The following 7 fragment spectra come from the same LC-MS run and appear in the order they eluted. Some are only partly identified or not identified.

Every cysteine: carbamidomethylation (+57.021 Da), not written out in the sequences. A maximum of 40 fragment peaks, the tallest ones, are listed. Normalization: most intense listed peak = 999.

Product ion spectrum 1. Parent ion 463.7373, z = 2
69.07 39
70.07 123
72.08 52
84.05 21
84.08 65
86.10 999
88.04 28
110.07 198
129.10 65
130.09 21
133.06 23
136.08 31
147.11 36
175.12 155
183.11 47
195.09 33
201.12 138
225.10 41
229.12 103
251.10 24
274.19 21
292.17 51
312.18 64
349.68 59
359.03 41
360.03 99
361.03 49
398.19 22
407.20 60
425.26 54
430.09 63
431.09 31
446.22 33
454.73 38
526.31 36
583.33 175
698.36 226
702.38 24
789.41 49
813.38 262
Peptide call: LDDGTIHR [50%]; IDDGTIHR [50%]
I/L variants: identical fragment masses.
Fragment assignments for the leading candidate: 86.10 -> immonium L/I; 88.04 -> immonium D; 110.07 -> immonium H; 175.12 -> y1; 201.12 -> a2; 229.12 -> b2; 292.17 -> y5^2+; 312.18 -> y2; 349.68 -> y6^2+; 398.19 -> y7-H2O^2+; 407.20 -> y7^2+; 425.26 -> y3; 454.73 -> precursor-H2O^2+; 526.31 -> y4; 583.33 -> y5; 698.36 -> y6; 813.38 -> y7

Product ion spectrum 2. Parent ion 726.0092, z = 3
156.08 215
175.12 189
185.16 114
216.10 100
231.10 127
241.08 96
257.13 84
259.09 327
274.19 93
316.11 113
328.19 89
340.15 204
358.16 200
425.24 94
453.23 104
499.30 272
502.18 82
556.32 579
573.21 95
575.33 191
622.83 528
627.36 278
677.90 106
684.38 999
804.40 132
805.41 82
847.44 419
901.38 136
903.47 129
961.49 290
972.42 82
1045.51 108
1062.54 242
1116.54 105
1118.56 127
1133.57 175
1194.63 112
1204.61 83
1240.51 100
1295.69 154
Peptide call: EEVIDAEDAAATNYGAGPGAVR [99%]
Error: -1.0 ppm | Intensity explained: 70% | Backbone bonds with an ion: 14 of 21 | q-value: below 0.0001
Fragment assignments: 175.12 -> y1; 216.10 -> TN internal; 231.10 -> a2; 241.08 -> b2-H2O; 259.09 -> b2; 274.19 -> y2; 316.11 -> DAE internal; 328.19 -> VID internal; 340.15 -> b3-H2O; 358.16 -> b3; 453.23 -> b4-H2O; 499.30 -> y5; 556.32 -> y6; 627.36 -> y7; 684.38 -> y8; 847.44 -> y9; 901.38 -> b8; 961.49 -> y10; 972.42 -> b9; 1045.51 -> y11-NH3; 1062.54 -> y11; 1116.54 -> y12-NH3; 1133.57 -> y12; 1204.61 -> y13

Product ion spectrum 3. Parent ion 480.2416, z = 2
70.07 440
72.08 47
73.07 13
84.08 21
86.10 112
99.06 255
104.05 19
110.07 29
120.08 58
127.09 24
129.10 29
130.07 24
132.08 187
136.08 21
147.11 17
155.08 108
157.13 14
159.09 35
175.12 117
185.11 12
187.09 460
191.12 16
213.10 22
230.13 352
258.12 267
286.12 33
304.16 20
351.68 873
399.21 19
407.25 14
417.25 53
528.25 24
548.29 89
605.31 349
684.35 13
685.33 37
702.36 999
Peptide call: AWPGMLER [99%]
Error: -0.9 ppm | Intensity explained: 76% | Backbone bonds with an ion: 6 of 7 | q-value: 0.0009
Fragment assignments: 70.07 -> immonium P; 86.10 -> immonium L/I; 104.05 -> immonium M; 127.09 -> PG-CO internal; 155.08 -> PG internal; 159.09 -> immonium W; 175.12 -> y1; 230.13 -> a2; 258.12 -> b2; 286.12 -> PGM internal; 304.16 -> y2; 351.68 -> y6^2+; 399.21 -> PGML internal; 417.25 -> y3; 528.25 -> PGMLE internal; 548.29 -> y4; 605.31 -> y5; 684.35 -> y6-H2O; 685.33 -> y6-NH3; 702.36 -> y6

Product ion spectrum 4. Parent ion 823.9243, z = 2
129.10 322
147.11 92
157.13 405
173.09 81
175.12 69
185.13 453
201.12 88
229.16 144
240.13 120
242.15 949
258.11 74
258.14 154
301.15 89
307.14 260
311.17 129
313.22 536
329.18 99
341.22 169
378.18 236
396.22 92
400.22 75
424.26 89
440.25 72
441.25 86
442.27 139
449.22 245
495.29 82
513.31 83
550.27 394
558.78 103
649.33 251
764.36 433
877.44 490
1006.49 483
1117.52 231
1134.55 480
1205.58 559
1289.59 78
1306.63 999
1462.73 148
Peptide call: ALGVTAQEIDVTAACK [99%]
Error: -0.3 ppm | Intensity explained: 94% | Backbone bonds with an ion: 14 of 15 | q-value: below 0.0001 | From protein: Glutamine-dependent NAD(+) synthetase (nadE, A0A3G8M791)
Fragment assignments: 129.10 -> y1-H2O; 147.11 -> y1; 157.13 -> a2; 173.09 -> TA internal; 185.13 -> b2; 201.12 -> VT internal; 240.13 -> GVT-H2O internal; 242.15 -> b3; 258.11 -> QE internal; 258.14 -> GVT internal; 301.15 -> TAQ internal; 307.14 -> y2; 313.22 -> a4; 329.18 -> GVTA internal; 341.22 -> b4; 378.18 -> y3; 400.22 -> VTAQ internal; 424.26 -> b5-H2O; 442.27 -> b5; 449.22 -> y4; 495.29 -> b6-H2O; 513.31 -> b6; 550.27 -> y5; 558.78 -> y10-H2O^2+; 649.33 -> y6; 764.36 -> y7; 877.44 -> y8; 1006.49 -> y9; 1117.52 -> y10-NH3; 1134.55 -> y10; 1205.58 -> y11; 1289.59 -> y12-NH3; 1306.63 -> y12; 1462.73 -> y14

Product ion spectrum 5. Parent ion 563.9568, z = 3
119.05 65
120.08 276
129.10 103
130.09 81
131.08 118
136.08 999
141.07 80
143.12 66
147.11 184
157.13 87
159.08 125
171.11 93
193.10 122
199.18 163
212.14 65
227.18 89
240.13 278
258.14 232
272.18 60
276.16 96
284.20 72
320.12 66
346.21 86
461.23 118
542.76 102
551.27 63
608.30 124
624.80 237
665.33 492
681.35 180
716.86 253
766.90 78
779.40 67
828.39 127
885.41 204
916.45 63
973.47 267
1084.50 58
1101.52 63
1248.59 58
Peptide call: GTVALFQGHNEFIEK [99%]
Error: -2.2 ppm | Intensity explained: 52% | Backbone bonds with an ion: 10 of 14 | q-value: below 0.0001
Fragment assignments: 120.08 -> immonium F; 129.10 -> y1-H2O; 130.09 -> y1-NH3; 131.08 -> a2; 141.07 -> b2-H2O; 143.12 -> VA-CO internal; 147.11 -> y1; 159.08 -> b2; 171.11 -> VA internal; 240.13 -> b3-H2O; 258.14 -> b3; 276.16 -> y2; 284.20 -> VAL internal; 542.76 -> y9-NH3^2+; 551.27 -> y9^2+; 624.80 -> y10^2+; 681.35 -> y11^2+; 716.86 -> y12^2+; 779.40 -> y6; 916.45 -> y7; 973.47 -> y8; 1084.50 -> y9-NH3; 1101.52 -> y9; 1248.59 -> y10

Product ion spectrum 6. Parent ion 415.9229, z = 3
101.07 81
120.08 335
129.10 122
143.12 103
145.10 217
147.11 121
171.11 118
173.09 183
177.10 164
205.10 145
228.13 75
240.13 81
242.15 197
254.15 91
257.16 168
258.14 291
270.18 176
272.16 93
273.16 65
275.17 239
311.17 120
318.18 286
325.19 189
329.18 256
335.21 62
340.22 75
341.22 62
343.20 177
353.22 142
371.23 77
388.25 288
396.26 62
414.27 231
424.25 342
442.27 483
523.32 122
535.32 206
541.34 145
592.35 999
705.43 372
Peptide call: TAVGLVLGFLQK [99%]
Error: -1.9 ppm | Intensity explained: 91% | Backbone bonds with an ion: 10 of 11 | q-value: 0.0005
Fragment assignments: 101.07 -> immonium Q; 120.08 -> immonium F; 129.10 -> y1-H2O; 143.12 -> AV-CO internal; 145.10 -> a2; 147.11 -> y1; 171.11 -> AV internal; 173.09 -> b2; 177.10 -> GF-CO internal; 205.10 -> GF internal; 228.13 -> AVG internal; 242.15 -> LQ internal; 254.15 -> b3-H2O; 257.16 -> y2-H2O; 258.14 -> y2-NH3; 270.18 -> VGL internal; 272.16 -> b3; 275.17 -> y2; 311.17 -> b4-H2O; 318.18 -> LGF internal; 329.18 -> b4; 341.22 -> AVGL internal; 353.22 -> y6^2+; 371.23 -> y3-NH3; 388.25 -> y3; 414.27 -> a5; 424.25 -> b5-H2O; 442.27 -> b5; 523.32 -> b6-H2O; 535.32 -> y4; 541.34 -> b6; 592.35 -> y5; 705.43 -> y6

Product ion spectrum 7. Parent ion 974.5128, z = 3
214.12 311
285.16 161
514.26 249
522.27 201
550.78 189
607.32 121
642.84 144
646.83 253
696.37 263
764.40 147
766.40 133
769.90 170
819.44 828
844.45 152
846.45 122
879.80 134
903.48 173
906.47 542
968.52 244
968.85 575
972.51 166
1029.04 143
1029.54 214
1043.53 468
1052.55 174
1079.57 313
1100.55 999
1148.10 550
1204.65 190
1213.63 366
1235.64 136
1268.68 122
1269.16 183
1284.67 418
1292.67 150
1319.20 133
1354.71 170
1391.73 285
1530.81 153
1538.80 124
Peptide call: NVATGAIHTLAADGVFVAIGHSPASELFR [99%]
Error: -1.0 ppm | Intensity explained: 88% | Backbone bonds with an ion: 17 of 28 | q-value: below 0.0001 | From protein: Thioredoxin reductase (trxB, A0A3G8M4D4)
Fragment assignments: 214.12 -> b2; 285.16 -> b3; 514.26 -> b6; 522.27 -> y9^2+; 550.78 -> y10^2+; 607.32 -> y11^2+; 642.84 -> y12^2+; 646.83 -> b14^2+; 696.37 -> b15^2+; 764.40 -> b8; 769.90 -> b16^2+; 819.44 -> y7; 903.48 -> y27^3+; 906.47 -> y8; 968.85 -> precursor-NH3^3+; 972.51 -> y19^2+; 1029.04 -> y20^2+; 1029.54 -> y20^2+ M+1; 1043.53 -> y9; 1079.57 -> y21^2+; 1100.55 -> y10; 1148.10 -> y22^2+; 1204.65 -> y23^2+; 1213.63 -> y11; 1235.64 -> b13; 1284.67 -> y12; 1292.67 -> b14; 1319.20 -> y26^2+; 1354.71 -> y27^2+; 1391.73 -> b15; 1530.81 -> y14; 1538.80 -> b16

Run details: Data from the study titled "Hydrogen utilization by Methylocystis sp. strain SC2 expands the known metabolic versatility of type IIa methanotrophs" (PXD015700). The sample originates from Methylocystis hydrogenophila. The study tests whether the type IIa methanotroph Methylocystis sp. strain SC2 can use hydrogen together with methane to raise biomass and protein yield. Cultures were grown at different CH4/O2 ratios with or without added H2, and their proteomes were compared by label-free proteomics. Sample details: strain: SC2; material: cells. Peptides were generated by digestion with trypsin. The experiment used Q Exactive as its mass spectrometer.